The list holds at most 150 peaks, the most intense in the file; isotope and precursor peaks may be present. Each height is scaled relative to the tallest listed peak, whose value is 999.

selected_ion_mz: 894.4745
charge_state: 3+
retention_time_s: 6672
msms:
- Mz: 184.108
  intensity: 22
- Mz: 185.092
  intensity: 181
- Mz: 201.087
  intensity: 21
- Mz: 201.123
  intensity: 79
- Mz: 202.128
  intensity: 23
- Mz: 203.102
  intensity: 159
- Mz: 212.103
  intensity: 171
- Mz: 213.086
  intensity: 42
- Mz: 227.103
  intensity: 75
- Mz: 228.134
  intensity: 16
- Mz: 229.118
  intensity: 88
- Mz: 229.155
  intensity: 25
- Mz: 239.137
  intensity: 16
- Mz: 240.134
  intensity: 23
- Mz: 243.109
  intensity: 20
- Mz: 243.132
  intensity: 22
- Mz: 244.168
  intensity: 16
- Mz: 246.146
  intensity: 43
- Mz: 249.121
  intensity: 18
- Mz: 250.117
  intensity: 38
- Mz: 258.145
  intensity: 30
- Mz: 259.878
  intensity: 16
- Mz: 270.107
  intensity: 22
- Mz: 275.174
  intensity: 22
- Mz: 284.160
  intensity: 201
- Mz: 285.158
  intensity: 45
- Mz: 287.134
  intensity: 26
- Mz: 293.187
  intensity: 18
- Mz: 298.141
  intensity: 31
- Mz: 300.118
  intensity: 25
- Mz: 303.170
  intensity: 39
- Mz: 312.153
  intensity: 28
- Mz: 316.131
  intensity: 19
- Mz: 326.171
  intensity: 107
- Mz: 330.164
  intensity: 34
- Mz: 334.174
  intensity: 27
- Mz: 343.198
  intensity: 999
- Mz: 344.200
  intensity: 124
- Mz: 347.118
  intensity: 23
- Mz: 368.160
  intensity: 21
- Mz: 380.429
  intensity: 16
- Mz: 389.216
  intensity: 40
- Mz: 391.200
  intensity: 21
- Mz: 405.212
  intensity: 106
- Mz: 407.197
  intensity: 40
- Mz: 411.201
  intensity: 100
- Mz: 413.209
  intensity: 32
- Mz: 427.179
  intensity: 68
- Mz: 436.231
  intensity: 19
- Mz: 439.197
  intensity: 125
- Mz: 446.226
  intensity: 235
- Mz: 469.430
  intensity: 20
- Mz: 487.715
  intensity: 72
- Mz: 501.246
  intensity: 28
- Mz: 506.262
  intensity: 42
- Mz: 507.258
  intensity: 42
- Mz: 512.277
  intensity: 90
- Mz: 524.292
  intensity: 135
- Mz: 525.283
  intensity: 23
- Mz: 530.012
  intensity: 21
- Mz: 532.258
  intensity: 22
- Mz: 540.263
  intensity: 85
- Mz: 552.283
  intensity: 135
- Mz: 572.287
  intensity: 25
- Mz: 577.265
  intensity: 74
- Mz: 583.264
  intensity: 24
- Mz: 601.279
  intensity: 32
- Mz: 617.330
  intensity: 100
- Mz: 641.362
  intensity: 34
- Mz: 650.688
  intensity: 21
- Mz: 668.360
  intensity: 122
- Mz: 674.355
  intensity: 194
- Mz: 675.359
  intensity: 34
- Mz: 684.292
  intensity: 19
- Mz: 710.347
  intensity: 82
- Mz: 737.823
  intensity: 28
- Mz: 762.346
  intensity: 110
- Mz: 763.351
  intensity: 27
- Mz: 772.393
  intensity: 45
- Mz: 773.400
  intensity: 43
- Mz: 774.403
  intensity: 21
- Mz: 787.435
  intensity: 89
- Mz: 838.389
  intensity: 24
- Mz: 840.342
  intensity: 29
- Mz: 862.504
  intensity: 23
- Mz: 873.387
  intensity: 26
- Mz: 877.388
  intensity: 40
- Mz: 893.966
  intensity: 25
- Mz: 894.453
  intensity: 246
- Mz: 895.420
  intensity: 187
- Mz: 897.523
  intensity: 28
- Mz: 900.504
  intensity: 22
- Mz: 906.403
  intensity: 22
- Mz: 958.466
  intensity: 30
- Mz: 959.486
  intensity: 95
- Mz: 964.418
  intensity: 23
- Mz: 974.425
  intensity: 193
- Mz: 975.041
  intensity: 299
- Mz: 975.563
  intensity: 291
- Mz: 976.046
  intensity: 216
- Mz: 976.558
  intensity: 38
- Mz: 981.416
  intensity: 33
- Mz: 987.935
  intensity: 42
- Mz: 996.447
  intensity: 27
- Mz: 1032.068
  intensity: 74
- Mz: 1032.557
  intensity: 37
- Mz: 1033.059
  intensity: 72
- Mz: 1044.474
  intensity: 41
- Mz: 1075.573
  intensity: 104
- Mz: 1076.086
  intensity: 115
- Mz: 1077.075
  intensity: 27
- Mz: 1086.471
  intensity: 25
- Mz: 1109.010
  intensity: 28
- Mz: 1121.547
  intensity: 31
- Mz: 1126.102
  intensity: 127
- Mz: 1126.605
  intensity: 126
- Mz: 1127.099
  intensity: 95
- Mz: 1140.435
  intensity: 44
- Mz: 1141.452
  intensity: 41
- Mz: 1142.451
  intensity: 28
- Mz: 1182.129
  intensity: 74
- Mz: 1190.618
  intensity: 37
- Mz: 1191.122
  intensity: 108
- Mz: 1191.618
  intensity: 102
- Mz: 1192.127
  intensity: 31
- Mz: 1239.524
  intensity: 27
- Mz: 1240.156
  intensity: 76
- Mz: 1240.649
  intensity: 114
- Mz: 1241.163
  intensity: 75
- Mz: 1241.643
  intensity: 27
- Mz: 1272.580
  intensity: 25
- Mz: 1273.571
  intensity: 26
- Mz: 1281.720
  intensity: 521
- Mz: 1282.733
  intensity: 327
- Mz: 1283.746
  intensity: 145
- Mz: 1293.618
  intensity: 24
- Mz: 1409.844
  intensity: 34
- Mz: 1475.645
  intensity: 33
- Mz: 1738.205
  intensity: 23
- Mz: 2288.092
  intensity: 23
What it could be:
- TTVETSNPEAELKPGLNLLGPIMEK | very strong
Modifications: none; Chemical formula: C117H197N29O40S; Monoisotopic mass: 2680.3993 Da; Mass error: +0.9 ppm; Matched intensity: 35%; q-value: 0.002; Protein match: Rab GDP dissociation inhibitor (NEMVEDRAFT_v1g163393, A7RW44); Protein's organism: Nematostella vectensis; Cleavage: one end was not made by the enzyme; Stretches of unproven order: P8-L12, P14-N17, P21-I22, M23-K25
Explained peaks:
mz,ion
1281.720,y12
1282.733,y12 isotope
975.041,y18(2+)
284.160,b3-H2O
674.355,y6
185.092,b2-H2O
203.102,b2
1283.746,y12 2nd isotope
1126.102,y21(2+)
1126.605,y21(2+) isotope
668.360,PEAELK internal
1240.649,y23(2+) isotope
1075.573,y20(2+)
617.330,y5
1127.099,y21(2+) 2nd isotope
787.435,y7
540.263,PEAEL internal
1240.156,y23(2+)
1182.129,y22-NH3(2+)
1032.068,y19(2+)
427.179,PEAE internal
407.197,y3
1190.618,y22(2+)
330.164,TVE internal
675.359,y6 isotope
641.362,y12(2+)
601.279,b6-H2O
413.209,b4-H2O
298.141,PEA internal
258.145,y2-H2O
312.153,TVE-H2O internal
1272.580,b12
532.258,b5
900.504,y8

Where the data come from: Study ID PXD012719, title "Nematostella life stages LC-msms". Species of origin: Nematostella vectensis. The peptides come from proteins digested with trypsin. Measured on Q Exactive (HCD).